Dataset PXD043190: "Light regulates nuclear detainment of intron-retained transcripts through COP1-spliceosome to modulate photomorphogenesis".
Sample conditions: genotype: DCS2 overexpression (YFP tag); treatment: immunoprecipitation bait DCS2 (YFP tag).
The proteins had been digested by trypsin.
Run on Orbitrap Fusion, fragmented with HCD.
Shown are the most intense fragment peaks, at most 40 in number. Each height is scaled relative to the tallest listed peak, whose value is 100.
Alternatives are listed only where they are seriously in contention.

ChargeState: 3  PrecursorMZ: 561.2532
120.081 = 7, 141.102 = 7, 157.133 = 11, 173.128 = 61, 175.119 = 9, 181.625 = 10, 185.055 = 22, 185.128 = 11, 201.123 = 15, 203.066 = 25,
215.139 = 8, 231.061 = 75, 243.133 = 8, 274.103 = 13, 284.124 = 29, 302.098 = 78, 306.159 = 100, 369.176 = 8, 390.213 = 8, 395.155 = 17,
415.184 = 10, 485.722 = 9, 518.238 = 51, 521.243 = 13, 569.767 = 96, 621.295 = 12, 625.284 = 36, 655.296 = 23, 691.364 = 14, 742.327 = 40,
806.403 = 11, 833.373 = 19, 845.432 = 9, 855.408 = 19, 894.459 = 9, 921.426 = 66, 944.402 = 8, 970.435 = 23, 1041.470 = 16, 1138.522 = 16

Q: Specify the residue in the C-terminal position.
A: Arginine, R.

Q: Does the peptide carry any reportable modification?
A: No modification to report.

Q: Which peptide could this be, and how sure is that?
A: DDALEPADLSHPDMR
Conf.: very strong

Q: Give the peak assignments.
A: 175.119: y1 | 306.159: y2 | 518.238: y4 | 655.296: y5 | 742.327: y6 | 855.408: y7 | 970.435: y8 | 485.722: y8++ | 1041.470: y9 | 521.243: y9++ | 1138.522: y10 | 569.767: y10++ | 231.061: b2 | 302.098: b3 | 415.184: b4 | 625.284: y11-H2O++ | 203.066: a2 | 274.103: a3 | 157.133: internal-AL-CO | 173.128: internal-LS-CO | 185.128: internal-AL | 201.123: internal-LS | 215.139: internal-LE-CO | 243.133: internal-LE | 284.124: internal-PAD | 621.295: internal-PADLSH

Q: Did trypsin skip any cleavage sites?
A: No.